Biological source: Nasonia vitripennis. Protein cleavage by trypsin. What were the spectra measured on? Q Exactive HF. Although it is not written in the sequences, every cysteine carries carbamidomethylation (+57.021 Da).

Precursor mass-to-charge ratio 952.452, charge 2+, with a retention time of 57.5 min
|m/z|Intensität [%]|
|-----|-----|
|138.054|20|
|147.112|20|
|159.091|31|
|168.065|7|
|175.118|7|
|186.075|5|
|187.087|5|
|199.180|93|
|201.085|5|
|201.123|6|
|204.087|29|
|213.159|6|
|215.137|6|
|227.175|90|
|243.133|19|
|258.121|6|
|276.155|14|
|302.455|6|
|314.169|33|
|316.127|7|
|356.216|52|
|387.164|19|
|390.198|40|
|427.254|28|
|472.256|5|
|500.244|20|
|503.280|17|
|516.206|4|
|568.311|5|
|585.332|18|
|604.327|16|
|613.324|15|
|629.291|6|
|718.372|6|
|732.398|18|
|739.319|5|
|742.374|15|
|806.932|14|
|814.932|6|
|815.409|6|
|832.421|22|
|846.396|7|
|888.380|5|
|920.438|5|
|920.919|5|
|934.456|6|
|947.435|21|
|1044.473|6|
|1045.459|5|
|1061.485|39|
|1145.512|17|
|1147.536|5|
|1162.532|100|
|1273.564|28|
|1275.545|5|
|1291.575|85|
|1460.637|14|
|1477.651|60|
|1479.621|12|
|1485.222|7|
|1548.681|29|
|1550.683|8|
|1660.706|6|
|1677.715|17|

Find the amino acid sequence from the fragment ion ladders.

The precursor m/z of 952.452 at charge 2+ translates to a neutral mass of 1902.889 Da.

y ladder from the C-terminus, baseline water + proton = 19.018:
y1 147.112: +128.094 = K
y2 276.155: +129.043 = E
y3 390.198: +114.043 = N
y4 503.280: +113.082 = L/I
y5 604.327: +101.047 = T
y6 718.372: +114.045 = N
y7 832.421: +114.049 = N
y8 947.435: +115.014 = D
y9 1061.485: +114.050 = N
y10 1162.532: +101.047 = T
y11 1291.575: +129.043 = E
y12 1477.651: +186.076 = W
y13 1548.681: +71.030 = A
y14 1677.715: +129.034 = E
Spacing between the final y ion and MH+: 226.18 = tentatively L/I + L/I

b series, reading in from the N-terminus, initial value a proton (1.007):
b2 227.175: +226.168 = tentatively L/I + L/I
b3 356.216: +129.041 = E
b4 427.254: +71.038 = A
b5 613.324: +186.070 = W
b6 742.374: +129.050 = E

The steps fix {226.168}EAWETNDNNTLNEK, where a mass stands for residues that they leave open. Mass does not tell L from I, so L stands for either.

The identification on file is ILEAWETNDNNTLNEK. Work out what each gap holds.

226.168 Da is IL, whose residues add up to 226.168.
Total: 1902.896 Da calculated, 1902.889 Da from the precursor.

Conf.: very strong
Explained peaks: 147.112 y1; 276.155 y2; 390.198 y3; 503.280 y4; 604.327 y5; 718.372 y6; 832.421 y7; 947.435 y8; 1061.485 y9; 1162.532 y10; 1291.575 y11; 1477.651 y12; 739.319 y12++; 1548.681 y13; 1677.715 y14; 227.175 b2; 356.216 b3; 427.254 b4; 613.324 b5; 742.374 b6; 1145.512 y10-NH3; 1273.564 y11-H2O; 1460.637 y12-NH3; 1660.706 y14-NH3; 199.180 a2; 201.085 internal EA; 215.137 internal TL; 243.133 internal LE; 258.121 internal AW; 314.169 internal LEA; 316.127 internal WE; 387.164 internal EAW; 516.206 internal EAWE; 159.091 W immonium